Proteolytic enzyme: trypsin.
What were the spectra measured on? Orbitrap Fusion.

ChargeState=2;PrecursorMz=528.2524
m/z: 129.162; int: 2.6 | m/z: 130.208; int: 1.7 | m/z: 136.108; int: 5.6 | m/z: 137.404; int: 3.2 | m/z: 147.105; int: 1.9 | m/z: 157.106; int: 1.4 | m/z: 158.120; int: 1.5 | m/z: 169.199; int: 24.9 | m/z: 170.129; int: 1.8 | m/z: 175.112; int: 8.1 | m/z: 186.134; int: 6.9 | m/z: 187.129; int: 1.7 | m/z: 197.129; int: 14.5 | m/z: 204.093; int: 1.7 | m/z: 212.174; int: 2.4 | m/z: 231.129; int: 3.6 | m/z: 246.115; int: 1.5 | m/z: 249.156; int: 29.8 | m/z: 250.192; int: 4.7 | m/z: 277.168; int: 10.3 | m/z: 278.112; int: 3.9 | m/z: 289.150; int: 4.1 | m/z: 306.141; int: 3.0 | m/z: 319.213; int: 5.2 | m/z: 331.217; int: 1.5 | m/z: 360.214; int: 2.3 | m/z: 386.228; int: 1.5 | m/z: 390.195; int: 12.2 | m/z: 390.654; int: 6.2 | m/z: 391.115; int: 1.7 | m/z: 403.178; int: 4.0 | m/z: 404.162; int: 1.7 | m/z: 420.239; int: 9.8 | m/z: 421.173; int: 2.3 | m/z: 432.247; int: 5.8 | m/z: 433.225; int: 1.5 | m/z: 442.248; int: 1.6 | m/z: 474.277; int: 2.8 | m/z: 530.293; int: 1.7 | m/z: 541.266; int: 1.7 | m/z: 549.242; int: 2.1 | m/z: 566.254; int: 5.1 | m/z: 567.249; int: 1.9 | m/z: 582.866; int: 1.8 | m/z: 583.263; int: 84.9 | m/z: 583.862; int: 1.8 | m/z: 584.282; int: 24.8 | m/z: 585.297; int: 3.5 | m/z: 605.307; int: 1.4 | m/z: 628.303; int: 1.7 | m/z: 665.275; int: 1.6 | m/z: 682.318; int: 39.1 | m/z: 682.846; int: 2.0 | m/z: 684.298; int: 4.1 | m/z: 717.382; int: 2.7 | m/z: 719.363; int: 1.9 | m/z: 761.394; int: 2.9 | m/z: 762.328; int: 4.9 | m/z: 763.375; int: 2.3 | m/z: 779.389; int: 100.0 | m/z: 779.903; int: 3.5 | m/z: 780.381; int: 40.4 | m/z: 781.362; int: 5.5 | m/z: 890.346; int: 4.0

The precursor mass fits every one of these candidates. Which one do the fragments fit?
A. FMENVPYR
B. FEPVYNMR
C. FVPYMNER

B, sequence FEPVYNMR.

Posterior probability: 0.99
Matched peaks:
y1-H2O 157.106
y1 175.112
internal PV 197.129
internal YN 278.112
y6^2 390.195
y3-NH3 403.178
y4-NH3 566.254
y4-NH3+i 567.249
y4 583.263
y5 682.318
y6-NH3 762.328
y6 779.389
y6+i 780.381